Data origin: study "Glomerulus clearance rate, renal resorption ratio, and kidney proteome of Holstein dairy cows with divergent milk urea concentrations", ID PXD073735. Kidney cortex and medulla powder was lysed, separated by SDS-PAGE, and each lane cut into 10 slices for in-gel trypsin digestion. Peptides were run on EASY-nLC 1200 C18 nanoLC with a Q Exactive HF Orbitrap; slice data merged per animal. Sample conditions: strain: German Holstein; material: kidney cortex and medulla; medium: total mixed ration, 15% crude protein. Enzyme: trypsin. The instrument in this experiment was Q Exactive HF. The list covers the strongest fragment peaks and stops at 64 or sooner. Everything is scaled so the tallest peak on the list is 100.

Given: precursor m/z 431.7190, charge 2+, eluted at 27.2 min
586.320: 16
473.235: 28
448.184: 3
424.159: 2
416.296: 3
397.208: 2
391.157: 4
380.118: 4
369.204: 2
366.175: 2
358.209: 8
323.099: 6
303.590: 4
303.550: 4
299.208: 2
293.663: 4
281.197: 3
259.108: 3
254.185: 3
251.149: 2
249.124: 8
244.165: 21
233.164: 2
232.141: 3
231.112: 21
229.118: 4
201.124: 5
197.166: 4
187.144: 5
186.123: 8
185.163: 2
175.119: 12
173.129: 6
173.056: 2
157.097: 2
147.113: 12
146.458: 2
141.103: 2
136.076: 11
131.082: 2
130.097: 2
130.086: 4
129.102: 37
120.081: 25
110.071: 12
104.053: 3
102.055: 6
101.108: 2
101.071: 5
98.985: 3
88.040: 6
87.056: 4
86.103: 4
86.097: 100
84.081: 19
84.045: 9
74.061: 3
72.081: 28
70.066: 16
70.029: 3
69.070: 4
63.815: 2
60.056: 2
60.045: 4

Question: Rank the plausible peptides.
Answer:
1) EFIDNPK [95%]

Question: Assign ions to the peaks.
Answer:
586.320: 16 y(5)
473.235: 28 y(4)
448.184: 3 n/a
424.159: 2 n/a
416.296: 3 n/a
397.208: 2 n/a
391.157: 4 n/a
380.118: 4 n/a
369.204: 2 n/a
366.175: 2 n/a
358.209: 8 y(3)
323.099: 6 n/a
303.590: 4 n/a
303.550: 4 n/a
299.208: 2 n/a
293.663: 4 y(5)++
281.197: 3 n/a
259.108: 3 b(2)-H2O
254.185: 3 n/a
251.149: 2 n/a
249.124: 8 a(2)
244.165: 21 y(2)
233.164: 2 n/a
232.141: 3 n/a
231.112: 21 n/a
229.118: 4 ID internal
201.124: 5 ID-CO internal
197.166: 4 n/a
187.144: 5 n/a
186.123: 8 n/a
185.163: 2 n/a
175.119: 12 n/a
173.129: 6 n/a
173.056: 2 n/a
157.097: 2 n/a
147.113: 12 y(1)
146.458: 2 n/a
141.103: 2 n/a
136.076: 11 n/a
131.082: 2 n/a
130.097: 2 n/a
130.086: 4 y(1)-NH3
129.102: 37 y(1)-H2O
120.081: 25 imm. F
110.071: 12 n/a
104.053: 3 n/a
102.055: 6 a(1)
101.108: 2 imm. K
101.071: 5 n/a
98.985: 3 n/a
88.040: 6 imm. D
87.056: 4 imm. N
86.103: 4 n/a
86.097: 100 imm. L/I
84.081: 19 imm. K-NH3
84.045: 9 imm. E-H2O
74.061: 3 n/a
72.081: 28 n/a
70.066: 16 imm. P
70.029: 3 n/a
69.070: 4 n/a
63.815: 2 n/a
60.056: 2 n/a
60.045: 4 n/a